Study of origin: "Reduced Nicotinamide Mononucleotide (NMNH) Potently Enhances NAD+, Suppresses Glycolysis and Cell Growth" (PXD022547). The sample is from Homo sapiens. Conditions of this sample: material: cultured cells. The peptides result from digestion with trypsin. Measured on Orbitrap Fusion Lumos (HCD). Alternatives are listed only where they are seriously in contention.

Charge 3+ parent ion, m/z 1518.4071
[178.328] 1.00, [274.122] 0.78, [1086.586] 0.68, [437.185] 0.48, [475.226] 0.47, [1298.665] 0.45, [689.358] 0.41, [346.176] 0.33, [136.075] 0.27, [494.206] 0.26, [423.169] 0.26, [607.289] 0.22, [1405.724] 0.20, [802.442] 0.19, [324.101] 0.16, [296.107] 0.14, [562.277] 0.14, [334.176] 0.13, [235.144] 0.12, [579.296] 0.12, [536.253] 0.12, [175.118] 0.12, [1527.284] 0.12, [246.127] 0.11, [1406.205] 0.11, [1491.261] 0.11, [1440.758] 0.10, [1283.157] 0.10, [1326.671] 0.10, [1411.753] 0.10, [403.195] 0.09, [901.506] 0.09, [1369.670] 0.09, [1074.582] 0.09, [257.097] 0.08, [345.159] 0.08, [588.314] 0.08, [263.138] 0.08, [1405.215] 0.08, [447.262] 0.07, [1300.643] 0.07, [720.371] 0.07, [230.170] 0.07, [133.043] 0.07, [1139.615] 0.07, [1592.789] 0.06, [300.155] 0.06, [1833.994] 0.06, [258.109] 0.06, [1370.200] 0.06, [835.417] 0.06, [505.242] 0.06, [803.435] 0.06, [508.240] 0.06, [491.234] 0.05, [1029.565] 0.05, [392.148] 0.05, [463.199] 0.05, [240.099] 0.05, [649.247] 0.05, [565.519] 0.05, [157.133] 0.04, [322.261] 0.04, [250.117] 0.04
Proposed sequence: LC[+57.0215]YVALDFENEM[+15.9949]ATAASSSSLEK[+229.1629]SYELPDGQVITIGNER - near certain, 99%
Modified residues: carbamidomethylation on C2, oxidation on M12 and a TMT 6/10/11-plex tag on K23
Monoisotopic mass: 4552.1828 Da
Error: +3.7 ppm
Cleavages seen: 19 of 38
Neutral mass: 4552.199 Da
Order not shown by the fragments: L1-C2, D7-A13, A16-E22, K23-E26, P28-D29, G36-E38
Assignments:
| m/z | ion |
|---|---|
| 274.122 | b(2) |
| 1086.586 | y(10) |
| 437.185 | b(3) |
| 475.226 | y(4) |
| 1298.665 | y(12) |
| 689.358 | y(6) |
| 136.075 | imm(Y) |
| 494.206 | internal C[+57.0215]YVA |
| 423.169 | internal C[+57.0215]YV |
| 607.289 | b(5) |
| 1405.724 | y(24)++ isotope |
| 802.442 | y(7) |
| 324.101 | internal C[+57.0215]Y |
| 296.107 | internal C[+57.0215]Y-CO |
| 334.176 | internal YVA |
| 235.144 | internal YV-CO |
| 579.296 | a(5) |
| 536.253 | b(4) |
| 175.118 | y(1) |
| 246.127 | a(2) |
| 1491.261 | y(26)++ |
| 1440.758 | y(25)++ |
| 1411.753 | y(13) |
| 901.506 | y(8) |
| 1074.582 | y(17)++ |
| 588.314 | y(5) |
| 263.138 | internal YV |
| 1405.215 | y(24)++ |
| 447.262 | internal YVAL |
| 720.371 | b(6) |
| 230.170 | cleaved tag |
| 133.043 | imm(C(cam)) |
| 300.155 | internal ALD |
| 1029.565 | y(9) |